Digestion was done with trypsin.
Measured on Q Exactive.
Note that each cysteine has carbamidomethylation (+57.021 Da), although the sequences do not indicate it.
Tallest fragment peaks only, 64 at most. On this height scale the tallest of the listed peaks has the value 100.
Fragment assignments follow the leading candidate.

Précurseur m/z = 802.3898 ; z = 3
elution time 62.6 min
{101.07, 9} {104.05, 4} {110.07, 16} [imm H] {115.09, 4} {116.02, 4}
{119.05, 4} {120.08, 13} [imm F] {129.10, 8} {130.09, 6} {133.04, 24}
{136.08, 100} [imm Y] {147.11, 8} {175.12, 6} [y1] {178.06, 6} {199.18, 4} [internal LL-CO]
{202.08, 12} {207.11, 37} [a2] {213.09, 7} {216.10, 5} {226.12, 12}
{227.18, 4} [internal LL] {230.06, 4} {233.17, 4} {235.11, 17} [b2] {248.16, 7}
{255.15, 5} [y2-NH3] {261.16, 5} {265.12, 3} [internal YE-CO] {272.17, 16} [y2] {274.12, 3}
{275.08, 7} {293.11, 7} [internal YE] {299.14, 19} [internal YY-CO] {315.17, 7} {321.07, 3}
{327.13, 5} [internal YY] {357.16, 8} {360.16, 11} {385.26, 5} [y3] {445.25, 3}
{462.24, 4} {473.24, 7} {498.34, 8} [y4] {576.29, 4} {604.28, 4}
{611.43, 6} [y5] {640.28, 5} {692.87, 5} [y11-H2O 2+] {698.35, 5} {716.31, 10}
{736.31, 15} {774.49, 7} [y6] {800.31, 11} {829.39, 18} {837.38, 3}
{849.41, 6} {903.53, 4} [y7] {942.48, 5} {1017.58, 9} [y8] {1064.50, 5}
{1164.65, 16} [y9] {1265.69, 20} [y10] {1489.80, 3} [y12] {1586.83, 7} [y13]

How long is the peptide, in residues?
19 residues in total.

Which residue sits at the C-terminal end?
R (arginine).

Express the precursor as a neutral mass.
Mass (neutral) 2404.148 Da, computed as (m/z − 1.00728) × 3.

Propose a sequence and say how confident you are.
AYYYEEPSHTFNEYLLIPR
Assignment confidence: confident

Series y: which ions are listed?
y1, y2, y3, y4, y5, y6, y7, y8, y9, y10, y12 and y13.

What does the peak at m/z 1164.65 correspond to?
What appears at m/z 1164.65 is y9, namely the last 9 residues (FNEYLLIPR), charge 1+.